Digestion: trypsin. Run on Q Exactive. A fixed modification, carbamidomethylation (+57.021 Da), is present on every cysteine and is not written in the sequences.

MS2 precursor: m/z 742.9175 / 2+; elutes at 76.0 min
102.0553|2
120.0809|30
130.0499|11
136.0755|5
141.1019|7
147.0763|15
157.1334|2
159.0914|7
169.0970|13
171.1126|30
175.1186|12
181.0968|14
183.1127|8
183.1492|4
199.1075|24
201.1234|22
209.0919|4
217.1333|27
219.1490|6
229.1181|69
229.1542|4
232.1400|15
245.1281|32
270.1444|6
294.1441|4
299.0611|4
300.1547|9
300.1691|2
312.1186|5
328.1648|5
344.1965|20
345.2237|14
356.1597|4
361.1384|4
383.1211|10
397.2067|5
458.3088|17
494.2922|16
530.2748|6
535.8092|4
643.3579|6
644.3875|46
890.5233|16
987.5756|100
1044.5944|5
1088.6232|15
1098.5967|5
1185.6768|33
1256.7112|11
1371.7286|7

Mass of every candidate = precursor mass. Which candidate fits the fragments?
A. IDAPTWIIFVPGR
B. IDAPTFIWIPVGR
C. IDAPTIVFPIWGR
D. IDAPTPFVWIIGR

D. Ion types: b and y; matched: 11 for A, 11 for B, 11 for C and 15 for D.

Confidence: 0.99
Peak labels: y1 +R (175.1186); y2 +G (232.1400); y3 +I (345.2237); y4 +I (458.3088); y5 +W (644.3875); y7 +FV (890.5233); y8 +P (987.5756); y8++ (494.2922); y9 +T (1088.6232); y10 +P (1185.6768); y11 +A (1256.7112); y12 +D (1371.7286); b2 +ID (229.1181); b3 +A (300.1547); b4 +P (397.2067); y9-H2O++ (535.8092); a2 (201.1234); AP-CO internal (141.1019); AP internal (169.0970); IG internal (171.1126); PT-H2O internal (181.0968); PT internal (199.1075); PF-CO internal (217.1333); PF internal (245.1281); APT internal (270.1444); WI internal (300.1691); PFV internal (344.1965); PFVW internal (530.2748); PFVWI internal (643.3579); Imm-F (120.0809); Imm-W (159.0914)